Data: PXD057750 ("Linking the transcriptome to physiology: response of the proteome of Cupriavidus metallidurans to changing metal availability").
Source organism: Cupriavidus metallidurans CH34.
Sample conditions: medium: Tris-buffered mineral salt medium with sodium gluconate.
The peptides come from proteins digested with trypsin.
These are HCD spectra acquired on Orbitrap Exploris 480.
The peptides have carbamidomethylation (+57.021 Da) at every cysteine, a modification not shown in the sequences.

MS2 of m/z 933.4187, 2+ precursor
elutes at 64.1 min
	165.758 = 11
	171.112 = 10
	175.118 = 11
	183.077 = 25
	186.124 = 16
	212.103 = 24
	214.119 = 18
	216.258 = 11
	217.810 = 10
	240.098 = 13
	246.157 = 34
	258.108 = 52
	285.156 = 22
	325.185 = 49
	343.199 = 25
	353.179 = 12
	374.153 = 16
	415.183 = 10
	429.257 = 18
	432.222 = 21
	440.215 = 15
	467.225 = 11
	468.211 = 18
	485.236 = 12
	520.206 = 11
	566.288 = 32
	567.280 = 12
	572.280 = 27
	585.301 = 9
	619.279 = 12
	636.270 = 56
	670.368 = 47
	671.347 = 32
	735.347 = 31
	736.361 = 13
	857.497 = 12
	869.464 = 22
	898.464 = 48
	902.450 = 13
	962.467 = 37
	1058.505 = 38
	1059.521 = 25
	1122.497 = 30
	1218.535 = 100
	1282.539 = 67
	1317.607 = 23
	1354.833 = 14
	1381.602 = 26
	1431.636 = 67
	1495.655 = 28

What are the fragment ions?
175.118 (y1), 246.157 (y2), 432.222 (y4), 636.270 (y6), 735.347 (y7), 962.467 (y10), 1122.497 (y11), 1282.539 (y12), 1381.602 (y13), 1495.655 (y14), 258.108 (b3), 485.236 (b5), 572.280 (y6-CH4SO), 671.347 (y7-CH4SO), 1058.505 (y11-CH4SO), 1218.535 (y12-CH4SO), 1317.607 (y13-CH4SO), 183.077 (b2-H2O), 240.098 (b3-H2O), 353.179 (b4-H2O), 467.225 (b5-H2O), 468.211 (b5-NH3), 566.288 (b6-H2O), 567.280 (b6-NH3), 171.112 (int(GI)), 186.124 (int(NV-CO)), 214.119 (int(NV)), 285.156 (int(GIN))

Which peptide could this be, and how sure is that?
EAGINVCCGGIVGM(ox)GEAR
Confidence: very strong